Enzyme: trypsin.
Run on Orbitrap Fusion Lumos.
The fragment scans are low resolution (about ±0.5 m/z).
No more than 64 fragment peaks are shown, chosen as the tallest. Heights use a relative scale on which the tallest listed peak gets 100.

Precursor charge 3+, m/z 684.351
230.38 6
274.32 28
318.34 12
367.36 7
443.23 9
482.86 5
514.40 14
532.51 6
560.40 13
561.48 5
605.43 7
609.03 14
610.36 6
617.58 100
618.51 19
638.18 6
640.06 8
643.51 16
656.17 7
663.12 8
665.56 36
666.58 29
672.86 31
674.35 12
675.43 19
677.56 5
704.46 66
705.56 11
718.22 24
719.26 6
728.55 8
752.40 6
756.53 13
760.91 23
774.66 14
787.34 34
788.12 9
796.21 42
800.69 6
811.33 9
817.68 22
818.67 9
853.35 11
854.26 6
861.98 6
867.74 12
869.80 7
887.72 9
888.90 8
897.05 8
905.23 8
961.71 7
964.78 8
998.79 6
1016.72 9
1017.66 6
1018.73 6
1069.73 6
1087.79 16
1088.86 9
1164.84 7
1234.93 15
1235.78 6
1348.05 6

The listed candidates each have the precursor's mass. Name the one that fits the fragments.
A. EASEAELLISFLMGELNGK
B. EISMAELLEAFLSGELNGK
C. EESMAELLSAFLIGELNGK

B
The b and y ions that match come to 6 for A, 18 for B and 9 for C.

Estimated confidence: 0.99
Assigned peaks: {"y3": 318.34, "y9²⁺": 482.86, "b5-H2O": 514.40, "b5": 532.51, "y5": 560.40, "y5 isotope": 561.48, "b11-H2O²⁺": 609.03, "y6": 617.58, "y6 isotope": 618.51, "b6-H2O": 643.51, "b12-H2O²⁺": 665.56, "y7": 704.46, "y7 isotope": 705.56, "b13²⁺": 718.22, "b7-H2O": 756.53, "b7": 774.66, "y15-H2O²⁺": 787.34, "y15²⁺": 796.21, "y8-NH3": 800.69, "b15²⁺": 811.33, "y8": 817.68, "y8 isotope": 818.67, "b16²⁺": 867.74, "b8-H2O": 869.80, "b8": 887.72, "y17²⁺": 905.23, "y18²⁺": 961.71, "y9": 964.78, "b9-H2O": 998.79, "b9": 1016.72, "b9 isotope": 1017.66, "b10-H2O": 1069.73, "b10": 1087.79, "b10 isotope": 1088.86, "y11": 1164.84, "b11": 1234.93, "b11 isotope": 1235.78, "b12": 1348.05}